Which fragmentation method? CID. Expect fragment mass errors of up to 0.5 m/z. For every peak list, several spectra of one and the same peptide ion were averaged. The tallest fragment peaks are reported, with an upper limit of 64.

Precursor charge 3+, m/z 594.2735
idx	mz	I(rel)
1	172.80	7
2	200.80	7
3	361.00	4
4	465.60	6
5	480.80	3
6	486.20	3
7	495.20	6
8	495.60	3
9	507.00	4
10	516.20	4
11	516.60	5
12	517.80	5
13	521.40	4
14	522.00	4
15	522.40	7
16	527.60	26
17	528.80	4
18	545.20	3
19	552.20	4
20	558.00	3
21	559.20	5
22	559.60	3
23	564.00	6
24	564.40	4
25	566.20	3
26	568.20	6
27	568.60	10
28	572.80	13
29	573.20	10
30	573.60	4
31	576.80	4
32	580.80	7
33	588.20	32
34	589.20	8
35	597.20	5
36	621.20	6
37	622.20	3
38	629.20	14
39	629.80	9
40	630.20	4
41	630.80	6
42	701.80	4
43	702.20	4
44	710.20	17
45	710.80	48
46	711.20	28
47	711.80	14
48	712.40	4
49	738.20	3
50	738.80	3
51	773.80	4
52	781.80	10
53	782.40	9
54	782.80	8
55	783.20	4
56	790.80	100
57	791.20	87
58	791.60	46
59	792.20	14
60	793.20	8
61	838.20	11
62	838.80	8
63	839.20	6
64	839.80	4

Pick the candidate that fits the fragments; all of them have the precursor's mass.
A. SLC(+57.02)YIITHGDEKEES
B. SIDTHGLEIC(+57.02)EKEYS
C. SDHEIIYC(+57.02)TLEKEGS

A: SLC(+57.02)YIITHGDEKEES. b and y ions that find a matching peak: 14 for A, 5 for B and 1 for C.

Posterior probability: 99%
Labelled peaks: 621.20 = y5+; 572.80 = y10++; 629.20 = y11++; 710.80 = y12++; 790.80 = y13++; 527.60 = y13+++; 580.80 = b10++; 781.80 = y13-H2O++; 838.20 = b14++ or y14-H2O++; 588.20 = parent-H2O+++; 622.20 = y5+ iso1